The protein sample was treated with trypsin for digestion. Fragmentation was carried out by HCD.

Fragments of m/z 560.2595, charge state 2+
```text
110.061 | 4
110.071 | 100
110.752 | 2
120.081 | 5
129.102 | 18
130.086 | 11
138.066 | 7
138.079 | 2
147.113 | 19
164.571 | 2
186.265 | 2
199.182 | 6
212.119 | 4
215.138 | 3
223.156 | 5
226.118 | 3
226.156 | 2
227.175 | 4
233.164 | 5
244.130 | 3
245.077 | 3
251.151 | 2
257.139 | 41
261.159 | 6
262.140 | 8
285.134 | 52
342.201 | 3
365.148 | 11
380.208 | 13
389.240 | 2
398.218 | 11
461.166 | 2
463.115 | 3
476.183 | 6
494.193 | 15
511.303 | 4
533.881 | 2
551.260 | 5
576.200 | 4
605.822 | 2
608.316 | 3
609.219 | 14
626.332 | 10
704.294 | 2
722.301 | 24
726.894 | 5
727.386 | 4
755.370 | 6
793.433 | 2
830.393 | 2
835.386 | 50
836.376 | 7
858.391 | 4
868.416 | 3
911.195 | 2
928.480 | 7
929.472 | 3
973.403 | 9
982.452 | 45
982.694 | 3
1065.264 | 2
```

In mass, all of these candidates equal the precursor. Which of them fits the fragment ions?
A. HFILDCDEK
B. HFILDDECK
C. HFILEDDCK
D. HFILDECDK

D

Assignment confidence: 99%
What each peak is: {"147.113": "y1", "262.140": "y2", "365.148": "y3", "494.193": "y4", "609.219": "y5", "722.301": "y6", "835.386": "y7", "982.452": "y8", "285.134": "b2", "398.218": "b3", "511.303": "b4", "626.332": "b5", "755.370": "b6", "973.403": "b8", "129.102": "y1-H2O", "130.086": "y1-NH3", "244.130": "y2-H2O", "476.183": "y4-H2O", "704.294": "y6-H2O", "380.208": "b3-H2O", "608.316": "b5-H2O", "257.139": "a2", "551.260": "prec-H2O^2+", "199.182": "int. IL-CO", "227.175": "int. IL", "233.164": "int. FI-CO", "245.077": "int. DE", "261.159": "int. FI", "342.201": "int. ILD", "463.115": "int. DECD", "110.071": "H immonium", "120.081": "F immonium"}